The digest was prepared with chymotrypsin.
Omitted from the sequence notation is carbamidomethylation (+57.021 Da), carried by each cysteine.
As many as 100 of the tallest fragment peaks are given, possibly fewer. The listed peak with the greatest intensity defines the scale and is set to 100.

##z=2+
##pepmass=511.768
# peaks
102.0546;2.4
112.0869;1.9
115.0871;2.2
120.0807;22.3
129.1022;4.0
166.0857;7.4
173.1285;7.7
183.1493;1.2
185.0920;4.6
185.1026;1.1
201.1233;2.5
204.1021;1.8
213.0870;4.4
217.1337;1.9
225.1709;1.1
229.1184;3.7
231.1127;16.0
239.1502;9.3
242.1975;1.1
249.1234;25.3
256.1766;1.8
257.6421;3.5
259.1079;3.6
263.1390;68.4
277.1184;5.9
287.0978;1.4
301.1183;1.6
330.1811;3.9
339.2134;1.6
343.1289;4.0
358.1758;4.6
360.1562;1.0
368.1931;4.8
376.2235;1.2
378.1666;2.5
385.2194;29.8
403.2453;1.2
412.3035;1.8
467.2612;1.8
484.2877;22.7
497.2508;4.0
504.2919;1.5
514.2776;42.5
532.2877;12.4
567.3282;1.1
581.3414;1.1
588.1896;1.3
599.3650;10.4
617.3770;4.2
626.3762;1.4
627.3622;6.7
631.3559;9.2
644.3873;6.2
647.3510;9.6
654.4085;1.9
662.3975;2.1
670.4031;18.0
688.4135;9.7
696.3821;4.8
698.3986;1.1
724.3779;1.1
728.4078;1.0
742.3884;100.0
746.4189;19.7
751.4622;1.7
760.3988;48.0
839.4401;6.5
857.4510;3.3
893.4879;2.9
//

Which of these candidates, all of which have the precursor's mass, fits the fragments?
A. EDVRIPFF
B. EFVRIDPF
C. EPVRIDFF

Candidate B: EFVRIDPF.

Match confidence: very strong
Fragment matches: 102.0546 a1, 112.0869 imm. R-NH3, 120.0807 imm. F, 166.0857 y1, 185.0920 internal-DP-CO, 201.1233 internal-ID-CO, 213.0870 internal-DP, 229.1184 internal-ID, 249.1234 a2, 256.1766 internal-VR, 257.6421 b4-H2O++, 259.1079 b2-H2O, 263.1390 y2, 277.1184 b2, 358.1758 b3-H2O, 360.1562 y3-H2O, 378.1666 y3, 385.2194 internal-RID, 403.2453 internal-FVR, 484.2877 internal-VRID, 504.2919 a4, 514.2776 b4-H2O, 532.2877 b4, 627.3622 b5-H2O, 647.3510 y5, 728.4078 y6-H2O, 742.3884 b6-H2O, 746.4189 y6, 760.3988 b6, 839.4401 b7-H2O, 857.4510 b7, 893.4879 y7